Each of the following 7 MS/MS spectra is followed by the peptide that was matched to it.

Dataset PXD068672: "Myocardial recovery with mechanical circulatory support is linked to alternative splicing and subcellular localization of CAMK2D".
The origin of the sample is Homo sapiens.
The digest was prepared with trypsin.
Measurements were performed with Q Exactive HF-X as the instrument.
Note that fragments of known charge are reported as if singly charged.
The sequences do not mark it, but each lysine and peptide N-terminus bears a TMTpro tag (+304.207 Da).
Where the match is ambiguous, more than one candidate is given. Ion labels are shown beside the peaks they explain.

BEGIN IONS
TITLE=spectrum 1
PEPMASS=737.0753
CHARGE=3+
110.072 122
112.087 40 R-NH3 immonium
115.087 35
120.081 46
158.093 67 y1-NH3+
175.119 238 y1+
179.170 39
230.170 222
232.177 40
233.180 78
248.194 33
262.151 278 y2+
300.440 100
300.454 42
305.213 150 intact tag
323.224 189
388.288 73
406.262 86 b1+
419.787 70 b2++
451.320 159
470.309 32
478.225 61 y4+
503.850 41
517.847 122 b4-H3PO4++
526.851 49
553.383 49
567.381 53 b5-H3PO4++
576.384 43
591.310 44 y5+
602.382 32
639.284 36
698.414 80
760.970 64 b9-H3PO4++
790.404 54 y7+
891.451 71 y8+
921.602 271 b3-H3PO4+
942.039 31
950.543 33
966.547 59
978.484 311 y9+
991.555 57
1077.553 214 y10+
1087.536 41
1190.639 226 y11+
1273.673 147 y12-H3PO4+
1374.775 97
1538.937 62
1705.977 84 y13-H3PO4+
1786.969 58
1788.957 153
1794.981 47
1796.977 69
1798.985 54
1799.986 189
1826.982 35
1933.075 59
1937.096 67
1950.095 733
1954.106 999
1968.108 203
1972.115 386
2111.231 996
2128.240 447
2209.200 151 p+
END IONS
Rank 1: TKT[+79.9663]IVSTAQISESR 99%

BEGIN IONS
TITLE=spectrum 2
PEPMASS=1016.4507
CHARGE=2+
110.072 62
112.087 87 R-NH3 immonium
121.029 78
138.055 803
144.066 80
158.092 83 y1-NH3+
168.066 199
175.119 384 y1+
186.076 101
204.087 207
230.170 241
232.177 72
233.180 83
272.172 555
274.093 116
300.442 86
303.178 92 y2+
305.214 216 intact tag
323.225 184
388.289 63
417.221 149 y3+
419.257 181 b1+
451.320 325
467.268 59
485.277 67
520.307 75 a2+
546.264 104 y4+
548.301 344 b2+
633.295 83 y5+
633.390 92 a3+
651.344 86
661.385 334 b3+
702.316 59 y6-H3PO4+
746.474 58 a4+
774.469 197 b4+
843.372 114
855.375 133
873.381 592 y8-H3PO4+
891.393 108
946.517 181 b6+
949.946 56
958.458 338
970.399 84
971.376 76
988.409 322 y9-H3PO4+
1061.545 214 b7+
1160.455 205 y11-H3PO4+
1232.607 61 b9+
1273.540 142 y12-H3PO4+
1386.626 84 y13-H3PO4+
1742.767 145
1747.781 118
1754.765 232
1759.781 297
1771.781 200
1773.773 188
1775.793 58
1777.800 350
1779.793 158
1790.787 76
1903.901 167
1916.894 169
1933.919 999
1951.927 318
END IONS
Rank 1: NELLGDDGNS[+79.9663]SENQR 90%; alternatively NELLGDDGNSS[+79.9663]ENQR 5%

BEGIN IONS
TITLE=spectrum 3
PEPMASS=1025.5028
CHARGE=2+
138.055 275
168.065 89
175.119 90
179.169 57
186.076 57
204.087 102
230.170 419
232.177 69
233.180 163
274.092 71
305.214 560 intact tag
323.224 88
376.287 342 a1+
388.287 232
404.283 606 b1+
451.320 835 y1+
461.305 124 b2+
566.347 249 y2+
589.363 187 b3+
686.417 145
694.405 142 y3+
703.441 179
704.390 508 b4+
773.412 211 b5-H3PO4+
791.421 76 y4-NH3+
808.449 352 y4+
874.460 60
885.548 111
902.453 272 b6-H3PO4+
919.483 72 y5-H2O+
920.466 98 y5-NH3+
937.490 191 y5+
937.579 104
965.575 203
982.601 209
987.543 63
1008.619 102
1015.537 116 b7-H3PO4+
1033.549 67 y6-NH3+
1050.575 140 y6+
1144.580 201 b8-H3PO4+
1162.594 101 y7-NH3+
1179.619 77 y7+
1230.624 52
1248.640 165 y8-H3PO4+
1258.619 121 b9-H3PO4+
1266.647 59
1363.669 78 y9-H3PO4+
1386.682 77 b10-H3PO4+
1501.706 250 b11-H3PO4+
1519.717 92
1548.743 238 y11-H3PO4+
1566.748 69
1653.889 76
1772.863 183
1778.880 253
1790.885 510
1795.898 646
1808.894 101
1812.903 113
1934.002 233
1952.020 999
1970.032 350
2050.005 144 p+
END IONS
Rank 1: VGQDS[+79.9663]ELENQDK 99%

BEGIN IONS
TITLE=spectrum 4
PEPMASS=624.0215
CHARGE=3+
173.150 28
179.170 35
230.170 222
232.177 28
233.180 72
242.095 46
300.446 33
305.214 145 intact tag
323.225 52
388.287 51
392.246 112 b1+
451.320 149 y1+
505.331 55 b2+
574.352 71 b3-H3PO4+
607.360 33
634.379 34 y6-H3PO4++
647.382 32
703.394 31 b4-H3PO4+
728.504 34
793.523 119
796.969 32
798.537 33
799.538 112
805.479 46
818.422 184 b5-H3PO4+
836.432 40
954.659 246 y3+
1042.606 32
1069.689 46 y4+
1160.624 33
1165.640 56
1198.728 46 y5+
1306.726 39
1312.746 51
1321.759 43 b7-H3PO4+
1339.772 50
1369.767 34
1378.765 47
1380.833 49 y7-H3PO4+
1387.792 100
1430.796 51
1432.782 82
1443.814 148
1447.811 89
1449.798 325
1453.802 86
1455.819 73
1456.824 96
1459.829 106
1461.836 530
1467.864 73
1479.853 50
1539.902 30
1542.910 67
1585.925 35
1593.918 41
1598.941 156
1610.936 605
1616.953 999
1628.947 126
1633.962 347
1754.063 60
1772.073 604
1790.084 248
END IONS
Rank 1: SLS[+79.9663]EDAKK 90%

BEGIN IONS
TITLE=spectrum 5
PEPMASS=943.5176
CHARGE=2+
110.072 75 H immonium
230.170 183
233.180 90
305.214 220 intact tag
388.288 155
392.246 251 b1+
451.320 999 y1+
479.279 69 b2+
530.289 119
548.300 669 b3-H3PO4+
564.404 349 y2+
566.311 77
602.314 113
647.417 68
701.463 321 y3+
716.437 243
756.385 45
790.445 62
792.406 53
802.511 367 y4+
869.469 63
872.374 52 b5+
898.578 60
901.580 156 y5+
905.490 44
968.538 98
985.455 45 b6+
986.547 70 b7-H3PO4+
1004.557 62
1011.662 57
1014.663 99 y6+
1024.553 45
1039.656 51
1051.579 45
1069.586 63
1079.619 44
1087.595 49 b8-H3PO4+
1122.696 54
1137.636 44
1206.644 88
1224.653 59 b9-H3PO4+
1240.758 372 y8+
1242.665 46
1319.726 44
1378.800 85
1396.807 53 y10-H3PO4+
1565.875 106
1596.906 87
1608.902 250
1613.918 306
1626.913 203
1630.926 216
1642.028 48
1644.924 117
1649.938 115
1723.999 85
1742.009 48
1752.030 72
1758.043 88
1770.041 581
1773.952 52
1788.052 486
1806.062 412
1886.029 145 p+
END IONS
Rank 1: SSS[+79.9663]PELVTHLK 99%

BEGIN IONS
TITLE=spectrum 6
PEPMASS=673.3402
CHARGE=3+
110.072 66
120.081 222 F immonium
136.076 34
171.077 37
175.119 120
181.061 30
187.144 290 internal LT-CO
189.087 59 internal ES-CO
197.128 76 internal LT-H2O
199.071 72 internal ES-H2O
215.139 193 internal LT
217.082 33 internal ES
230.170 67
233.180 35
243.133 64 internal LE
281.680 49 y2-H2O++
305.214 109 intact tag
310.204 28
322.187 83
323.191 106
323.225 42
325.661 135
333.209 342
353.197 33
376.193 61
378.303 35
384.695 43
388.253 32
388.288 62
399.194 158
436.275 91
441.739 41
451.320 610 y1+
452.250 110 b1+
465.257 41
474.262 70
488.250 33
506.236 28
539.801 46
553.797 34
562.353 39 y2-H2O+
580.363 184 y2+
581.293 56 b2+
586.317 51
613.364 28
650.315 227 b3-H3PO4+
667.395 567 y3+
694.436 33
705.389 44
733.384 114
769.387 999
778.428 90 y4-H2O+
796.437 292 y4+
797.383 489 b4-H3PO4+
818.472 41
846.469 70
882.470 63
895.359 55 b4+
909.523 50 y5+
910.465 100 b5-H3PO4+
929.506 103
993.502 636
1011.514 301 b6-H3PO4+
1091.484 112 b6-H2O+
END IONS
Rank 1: M[+15.9949]ES[+79.9663]FLTLESEK 99%

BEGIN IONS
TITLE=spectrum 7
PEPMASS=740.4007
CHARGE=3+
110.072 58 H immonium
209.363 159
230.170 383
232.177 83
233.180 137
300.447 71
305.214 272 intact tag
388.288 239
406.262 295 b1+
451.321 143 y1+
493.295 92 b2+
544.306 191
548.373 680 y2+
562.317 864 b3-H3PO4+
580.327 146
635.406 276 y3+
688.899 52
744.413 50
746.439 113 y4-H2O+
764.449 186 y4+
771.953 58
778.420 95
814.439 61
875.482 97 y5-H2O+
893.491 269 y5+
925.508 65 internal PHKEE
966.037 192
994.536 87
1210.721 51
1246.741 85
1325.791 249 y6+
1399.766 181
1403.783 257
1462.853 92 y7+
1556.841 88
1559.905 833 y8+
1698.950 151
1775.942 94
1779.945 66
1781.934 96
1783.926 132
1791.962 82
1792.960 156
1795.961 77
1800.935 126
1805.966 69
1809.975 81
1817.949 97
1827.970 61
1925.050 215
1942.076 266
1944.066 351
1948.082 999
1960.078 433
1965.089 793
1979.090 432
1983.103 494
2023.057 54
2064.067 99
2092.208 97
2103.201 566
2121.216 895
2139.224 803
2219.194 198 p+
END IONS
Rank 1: TSS[+79.9663]PHKEESPK 98%